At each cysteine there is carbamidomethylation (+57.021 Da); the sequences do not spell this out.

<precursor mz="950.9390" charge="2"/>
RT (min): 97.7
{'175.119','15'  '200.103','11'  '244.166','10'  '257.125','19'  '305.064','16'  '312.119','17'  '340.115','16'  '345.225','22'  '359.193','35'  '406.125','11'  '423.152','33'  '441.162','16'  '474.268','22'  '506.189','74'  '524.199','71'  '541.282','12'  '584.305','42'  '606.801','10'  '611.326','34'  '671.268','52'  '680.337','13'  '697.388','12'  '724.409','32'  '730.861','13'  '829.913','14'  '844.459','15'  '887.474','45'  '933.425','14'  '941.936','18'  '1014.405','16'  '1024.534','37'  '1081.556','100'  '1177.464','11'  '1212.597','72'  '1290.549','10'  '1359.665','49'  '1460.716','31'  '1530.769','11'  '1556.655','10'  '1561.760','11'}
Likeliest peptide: EN[-17.0265]P[+15.9949]TTFMGHYLHEVAR
Confidence: 0.75
What each peak is:
m/z 175.119: y1
m/z 345.225: y3
m/z 474.268: y4
m/z 611.326: y5
m/z 724.409: y6
m/z 887.474: y7
m/z 1024.534: y8
m/z 1081.556: y9
m/z 541.282: y9^2
m/z 1212.597: y10
m/z 606.801: y10^2
m/z 1359.665: y11
m/z 680.337: y11^2
m/z 1460.716: y12
m/z 730.861: y12^2
m/z 1561.760: y13
m/z 340.115: b3
m/z 441.162: b4
m/z 1014.405: b9
m/z 1177.464: b10
m/z 1290.549: b11
m/z 1556.655: b13
m/z 423.152: b4-18
m/z 524.199: b5-18
m/z 671.268: b6-18
m/z 312.119: a3
m/z 941.936: precursor-18^2

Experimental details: Species sampled: Mus musculus. Recorded for this sample: material: cerebrospinal fluid. The peptides come from proteins digested with trypsin. Run on Q Exactive HF, fragmented with HCD.